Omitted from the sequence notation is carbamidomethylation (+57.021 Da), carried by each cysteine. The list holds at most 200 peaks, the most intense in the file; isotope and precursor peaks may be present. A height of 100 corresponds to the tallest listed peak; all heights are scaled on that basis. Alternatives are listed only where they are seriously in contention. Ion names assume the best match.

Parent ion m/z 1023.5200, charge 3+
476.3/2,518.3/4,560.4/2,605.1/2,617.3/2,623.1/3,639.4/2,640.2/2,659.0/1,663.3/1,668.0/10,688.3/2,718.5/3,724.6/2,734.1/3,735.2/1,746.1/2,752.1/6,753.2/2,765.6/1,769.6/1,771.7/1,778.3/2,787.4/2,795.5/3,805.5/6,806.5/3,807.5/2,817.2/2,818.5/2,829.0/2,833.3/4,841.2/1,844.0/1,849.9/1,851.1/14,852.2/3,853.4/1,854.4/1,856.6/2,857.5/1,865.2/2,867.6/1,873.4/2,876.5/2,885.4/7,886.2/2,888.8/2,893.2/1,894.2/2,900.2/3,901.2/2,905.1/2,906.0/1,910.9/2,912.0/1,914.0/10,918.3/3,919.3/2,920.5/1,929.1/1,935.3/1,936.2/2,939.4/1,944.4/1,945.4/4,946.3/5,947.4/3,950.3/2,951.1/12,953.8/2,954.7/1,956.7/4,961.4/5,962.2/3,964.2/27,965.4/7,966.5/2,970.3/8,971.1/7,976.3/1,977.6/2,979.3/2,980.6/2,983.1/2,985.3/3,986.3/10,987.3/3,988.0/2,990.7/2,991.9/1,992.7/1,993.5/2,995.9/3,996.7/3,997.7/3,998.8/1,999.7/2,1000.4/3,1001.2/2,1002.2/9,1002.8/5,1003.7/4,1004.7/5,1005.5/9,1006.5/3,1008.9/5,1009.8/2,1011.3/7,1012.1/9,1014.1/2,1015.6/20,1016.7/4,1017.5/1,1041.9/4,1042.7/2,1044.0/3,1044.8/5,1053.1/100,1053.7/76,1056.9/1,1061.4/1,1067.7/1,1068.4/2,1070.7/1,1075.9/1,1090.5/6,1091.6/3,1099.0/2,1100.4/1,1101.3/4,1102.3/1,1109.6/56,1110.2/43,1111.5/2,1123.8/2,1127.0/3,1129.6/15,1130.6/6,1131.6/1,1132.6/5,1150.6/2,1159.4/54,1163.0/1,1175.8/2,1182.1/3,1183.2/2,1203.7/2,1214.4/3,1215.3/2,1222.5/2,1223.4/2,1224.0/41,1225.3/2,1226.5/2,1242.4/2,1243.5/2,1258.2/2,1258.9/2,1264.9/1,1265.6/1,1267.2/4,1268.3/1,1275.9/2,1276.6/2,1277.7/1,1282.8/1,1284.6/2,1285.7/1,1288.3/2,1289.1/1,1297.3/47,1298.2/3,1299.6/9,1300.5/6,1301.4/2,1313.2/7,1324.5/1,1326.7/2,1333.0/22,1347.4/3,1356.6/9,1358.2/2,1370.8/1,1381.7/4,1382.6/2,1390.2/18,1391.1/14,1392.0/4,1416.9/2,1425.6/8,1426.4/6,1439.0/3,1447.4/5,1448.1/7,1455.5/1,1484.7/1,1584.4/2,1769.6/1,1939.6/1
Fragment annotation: y4 (518.3); b6 (623.1); b7 (752.1); b7+i (753.2); b8-H2O (833.3); b8 (851.1); b8+i (852.2); b18²⁺ (914.0); y8 (918.3); y8+i (919.3); b9-H2O (946.3); b9-H2O+i (947.4); b9 (964.2); b9+i (965.4); b19²⁺ (970.3); y9 (1015.6); y9+i (1016.7); y20²⁺ (1053.1); y21²⁺ (1109.6); y10 (1129.6); y10+i (1130.6); y22²⁺ (1159.4); y23²⁺ (1224.0); y24²⁺ (1297.3); y12 (1299.6); y12+i (1300.5); y25²⁺ (1333.0); y26²⁺ (1390.2); y27²⁺ (1425.6)
First choice: AFADAM(+15.99)EVIPSTLAENAGLNPISTVTELR and a sodium ion in place of a proton (+21.982 Da), position not fixed by the fragments, 0.90
Protein: T-complex protein 1 subunit delta (CCT4, P50991)
Location: 453-481
Species: Homo sapiens

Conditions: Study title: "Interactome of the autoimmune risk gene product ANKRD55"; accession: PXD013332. Biological source: Homo sapiens. Conditions of this sample: strain: HEK293; material: cells; genotype: overexpression of FLAG-ANKRD55 isoform 001; extract: total protein extract, FLAG immunoprecipitate; method: nanoLC-MS/MS, LTQ Orbitrap XL, DDA CID. The proteins had been digested by trypsin. The data were collected using CID fragmentation. Fragment m/z values are accurate only to about 0.5.